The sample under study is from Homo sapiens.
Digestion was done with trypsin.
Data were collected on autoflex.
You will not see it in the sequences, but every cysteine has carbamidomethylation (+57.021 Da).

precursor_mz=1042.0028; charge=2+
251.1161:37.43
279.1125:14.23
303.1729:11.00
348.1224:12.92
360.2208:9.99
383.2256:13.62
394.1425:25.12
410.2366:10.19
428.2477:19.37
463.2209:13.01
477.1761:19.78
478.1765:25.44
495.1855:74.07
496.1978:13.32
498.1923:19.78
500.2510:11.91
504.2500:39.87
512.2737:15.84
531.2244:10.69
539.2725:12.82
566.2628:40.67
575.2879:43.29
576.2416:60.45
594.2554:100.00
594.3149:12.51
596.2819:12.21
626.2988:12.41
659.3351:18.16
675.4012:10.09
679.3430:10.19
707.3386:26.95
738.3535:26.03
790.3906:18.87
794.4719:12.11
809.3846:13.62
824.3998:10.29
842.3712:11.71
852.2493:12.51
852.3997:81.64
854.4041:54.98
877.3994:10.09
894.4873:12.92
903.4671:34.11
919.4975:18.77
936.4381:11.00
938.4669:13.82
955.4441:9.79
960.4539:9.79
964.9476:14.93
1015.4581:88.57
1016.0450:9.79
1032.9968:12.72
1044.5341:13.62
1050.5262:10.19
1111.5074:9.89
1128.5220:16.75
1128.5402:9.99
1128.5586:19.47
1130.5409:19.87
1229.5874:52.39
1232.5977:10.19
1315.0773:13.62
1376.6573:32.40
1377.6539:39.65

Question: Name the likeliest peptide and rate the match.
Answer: FMDTVIFTLYNYASNQR
ID confidence: 99%
Lower-ranked matches: none found

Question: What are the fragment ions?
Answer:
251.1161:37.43 [?]
279.1125:14.23 [b2]
303.1729:11.00 [y2]
348.1224:12.92 [int MDT]
360.2208:9.99 [?]
383.2256:13.62 [?]
394.1425:25.12 [b3]
410.2366:10.19 [?]
428.2477:19.37 [?]
463.2209:13.01 [?]
477.1761:19.78 [b4-H2O]
478.1765:25.44 [?]
495.1855:74.07 [b4]
496.1978:13.32 [?]
498.1923:19.78 [?]
500.2510:11.91 [?]
504.2500:39.87 [y4]
512.2737:15.84 [?]
531.2244:10.69 [?]
539.2725:12.82 [?]
566.2628:40.67 [a5]
575.2879:43.29 [y5]
576.2416:60.45 [b5-H2O]
594.2554:100.00 [b5]
594.3149:12.51 [?]
596.2819:12.21 [?]
626.2988:12.41 [?]
659.3351:18.16 [?]
675.4012:10.09 [?]
679.3430:10.19 [a6]
707.3386:26.95 [b6]
738.3535:26.03 [y6]
790.3906:18.87 [?]
794.4719:12.11 [?]
809.3846:13.62 [?]
824.3998:10.29 [?]
842.3712:11.71 [?]
852.2493:12.51 [?]
852.3997:81.64 [y7]
854.4041:54.98 [b7]
877.3994:10.09 [?]
894.4873:12.92 [?]
903.4671:34.11 [?]
919.4975:18.77 [?]
936.4381:11.00 [?]
938.4669:13.82 [?]
955.4441:9.79 [b8]
960.4539:9.79 [?]
964.9476:14.93 [?]
1015.4581:88.57 [y8]
1016.0450:9.79 [?]
1032.9968:12.72 [precursor-H2O 2+]
1044.5341:13.62 [?]
1050.5262:10.19 [b9-H2O]
1111.5074:9.89 [y9-NH3]
1128.5220:16.75 [?]
1128.5402:9.99 [y9]
1128.5586:19.47 [?]
1130.5409:19.87 [?]
1229.5874:52.39 [y10]
1232.5977:10.19 [?]
1315.0773:13.62 [?]
1376.6573:32.40 [y11]
1377.6539:39.65 [y11 iso1]

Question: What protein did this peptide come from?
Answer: Ras GTPase-activating-like protein IQGAP2 (IQGAP2, Q13576), residues 914 to 930.